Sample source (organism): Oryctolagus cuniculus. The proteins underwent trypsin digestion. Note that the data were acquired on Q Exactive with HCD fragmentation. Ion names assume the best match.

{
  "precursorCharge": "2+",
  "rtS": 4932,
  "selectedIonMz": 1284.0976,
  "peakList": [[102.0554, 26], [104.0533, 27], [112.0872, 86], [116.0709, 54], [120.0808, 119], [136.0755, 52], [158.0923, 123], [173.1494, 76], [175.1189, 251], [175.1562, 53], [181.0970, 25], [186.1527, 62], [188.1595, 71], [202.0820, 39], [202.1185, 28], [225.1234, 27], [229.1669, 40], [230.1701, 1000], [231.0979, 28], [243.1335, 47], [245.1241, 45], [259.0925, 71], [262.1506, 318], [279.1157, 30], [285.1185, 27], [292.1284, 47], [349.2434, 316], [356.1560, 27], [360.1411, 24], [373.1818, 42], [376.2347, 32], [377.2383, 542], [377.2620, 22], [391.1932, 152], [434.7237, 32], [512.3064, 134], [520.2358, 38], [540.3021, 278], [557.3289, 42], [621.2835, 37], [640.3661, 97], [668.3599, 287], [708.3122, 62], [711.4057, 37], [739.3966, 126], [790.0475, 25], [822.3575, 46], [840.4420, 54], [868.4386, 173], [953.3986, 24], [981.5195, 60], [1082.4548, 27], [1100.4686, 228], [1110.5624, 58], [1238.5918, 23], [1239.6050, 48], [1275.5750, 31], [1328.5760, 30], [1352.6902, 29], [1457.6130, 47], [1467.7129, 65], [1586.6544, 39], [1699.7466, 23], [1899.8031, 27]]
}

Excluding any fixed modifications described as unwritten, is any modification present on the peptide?
Modified: yes (a TMT 6/10/11-plex tag on the N-terminus).

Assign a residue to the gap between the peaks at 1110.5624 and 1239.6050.
The two peaks differ by 129.0426; this matches glutamate (E), residue mass 129.0426.

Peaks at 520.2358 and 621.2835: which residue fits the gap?
A gap of 101.0477 fits threonine (T), residue mass 101.0477.

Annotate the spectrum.
175.1189 (y1), 262.1506 (y2), 391.1932 (y3), 520.2358 (y4), 621.2835 (y5), 708.3122 (y6), 822.3575 (y7), 953.3986 (y8), 1100.4686 (y9), 1328.5760 (y11), 1457.6130 (y12), 1586.6544 (y13), 1699.7466 (y14), 377.2383 (b1), 540.3021 (b2), 668.3599 (b3), 739.3966 (b4), 868.4386 (b5), 981.5195 (b6), 1110.5624 (b7), 1239.6050 (b8), 1352.6902 (b9), 1467.7129 (b10), 158.0923 (y1-NH3), 245.1241 (y2-NH3), 373.1818 (y3-H2O), 1082.4548 (y9-H2O), 349.2434 (a1), 512.3064 (a2), 640.3661 (a3), 711.4057 (a4), 840.4420 (a5), 1275.5750 (precursor-NH3++), 202.0820 (internal NS), 225.1234 (internal EL-H2O), 231.0979 (internal TE), 243.1335 (internal EL), 259.0925 (internal EE), 279.1157 (internal FM), 292.1284 (internal YQ), 360.1411 (internal TEE), 102.0554 (immonium E), 104.0533 (immonium M), 112.0872 (immonium R-NH3), 120.0808 (immonium F), 136.0755 (immonium Y), 230.1701 (whole tag)

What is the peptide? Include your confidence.
(+229.16)-FYQAELEELDFMNSTEESR
Chance of being right: 99%

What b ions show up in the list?
b1, b2, b3, b4, b5, b6, b7, b8, b9 and b10.